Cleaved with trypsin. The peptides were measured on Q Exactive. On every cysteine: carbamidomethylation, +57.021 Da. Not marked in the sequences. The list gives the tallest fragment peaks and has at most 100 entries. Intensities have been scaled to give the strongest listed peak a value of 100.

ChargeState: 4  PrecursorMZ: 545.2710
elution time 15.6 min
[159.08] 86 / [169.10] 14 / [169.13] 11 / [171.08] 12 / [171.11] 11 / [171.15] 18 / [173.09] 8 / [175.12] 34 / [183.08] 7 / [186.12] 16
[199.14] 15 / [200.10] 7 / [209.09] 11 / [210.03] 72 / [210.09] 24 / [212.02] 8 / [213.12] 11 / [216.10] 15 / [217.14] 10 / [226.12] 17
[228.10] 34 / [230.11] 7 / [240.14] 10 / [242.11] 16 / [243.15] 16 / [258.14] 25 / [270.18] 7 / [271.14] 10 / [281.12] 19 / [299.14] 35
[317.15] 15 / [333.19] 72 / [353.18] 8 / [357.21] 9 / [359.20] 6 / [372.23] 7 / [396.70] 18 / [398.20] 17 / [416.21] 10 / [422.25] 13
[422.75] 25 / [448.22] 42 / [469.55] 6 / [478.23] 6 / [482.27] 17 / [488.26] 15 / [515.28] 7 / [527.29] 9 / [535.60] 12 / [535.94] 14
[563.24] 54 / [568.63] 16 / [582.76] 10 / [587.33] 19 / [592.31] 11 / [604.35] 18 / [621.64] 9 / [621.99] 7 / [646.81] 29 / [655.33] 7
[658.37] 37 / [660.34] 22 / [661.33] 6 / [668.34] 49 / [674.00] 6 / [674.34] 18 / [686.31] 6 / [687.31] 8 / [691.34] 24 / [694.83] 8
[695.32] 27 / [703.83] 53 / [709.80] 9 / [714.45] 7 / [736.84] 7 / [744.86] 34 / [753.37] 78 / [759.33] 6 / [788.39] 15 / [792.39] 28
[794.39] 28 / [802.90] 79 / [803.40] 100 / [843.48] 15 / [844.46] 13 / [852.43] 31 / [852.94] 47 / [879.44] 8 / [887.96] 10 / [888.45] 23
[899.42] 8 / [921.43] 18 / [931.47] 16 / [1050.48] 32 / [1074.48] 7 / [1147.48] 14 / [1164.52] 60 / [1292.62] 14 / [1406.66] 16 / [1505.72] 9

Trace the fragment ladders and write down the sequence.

With a charge of 4+, the precursor at m/z 545.2710 amounts to 2177.055 Da as a neutral molecule.

y ladder from the C-terminus, baseline water + proton = 19.018:
y1 175.12: +156.10 = R
y3 333.19: +158.07 = possibly A + S, or G + T
y4 448.22: +115.03 = D
y5 563.24: +115.02 = D
y6 691.34: +128.10 = K
y7 792.39: +101.05 = T
y8 921.43: +129.04 = E
y9 1050.48: +129.05 = E
y10 1164.52: +114.04 = N
y11 1292.62: +128.10 = K
y12 1406.66: +114.04 = N
y13 1505.72: +99.06 = V
What is left from the last y ion to MH+: 672.34 = a gap, left open

b ladder, read from the N-terminal end, beginning with a proton (1.007):
b2 159.08: +158.07 = possibly A + S, or G + T
b3 216.10: +57.02 = G
b4 317.15: +101.05 = T

From b 317.15, y 1505.72 and the neutral mass: 356.20 = a gap, left open

Together the steps give [158.07]GT[356.20]VNKNEETKDD[158.07]R, with each open stretch written as its mass.

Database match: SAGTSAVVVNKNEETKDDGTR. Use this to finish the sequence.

- SA: calculated 158.069, observed 158.07
- SAVV: calculated 356.206, observed 356.20
- GT: calculated 158.069, observed 158.07
Calculated mass 2177.056 Da; observed 2177.055 Da.

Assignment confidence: very strong, 99%
Assignments:
| m/z | ion |
|---|---|
| 159.08 | b2 |
| 171.11 | internal-AV |
| 171.15 | internal-VV-28 |
| 175.12 | y1 |
| 199.14 | internal-VV |
| 216.10 | b3 |
| 230.11 | internal-AGT |
| 240.14 | internal-SAV-18 |
| 243.15 | internal-NK |
| 258.14 | internal-SAV |
| 270.18 | internal-AVV |
| 299.14 | b4-18 |
| 317.15 | b4 |
| 333.19 | y3 |
| 357.21 | internal-SAVV |
| 359.20 | internal-ETK |
| 396.70 | y7^2 |
| 448.22 | y4 |
| 469.55 | y12^3 |
| 535.60 | y14^3 |
| 535.94 | y14^3+i |
| 563.24 | y5 |
| 568.63 | y15^3 |
| 582.76 | y10^2 |
| 592.31 | y16^3 |
| 646.81 | y11^2 |
| 674.00 | y19^3 |
| 691.34 | y6 |
| 694.83 | y12-18^2 |
| 695.32 | y12-17^2 |
| 703.83 | y12^2 |
| 744.86 | y13-17^2 |
| 753.37 | y13^2 |
| 792.39 | y7 |
| 794.39 | y14-17^2 |
| 802.90 | y14^2 |
| 803.40 | y14^2+i |
| 852.43 | y15^2 |
| 852.94 | y15^2+i |
| 879.44 | y16-17^2 |
| 887.96 | y16^2 |
| 921.43 | y8 |
| 931.47 | y17^2 |
| 1050.48 | y9 |
| 1147.48 | y10-17 |
| 1164.52 | y10 |
| 1292.62 | y11 |
| 1406.66 | y12 |
| 1505.72 | y13 |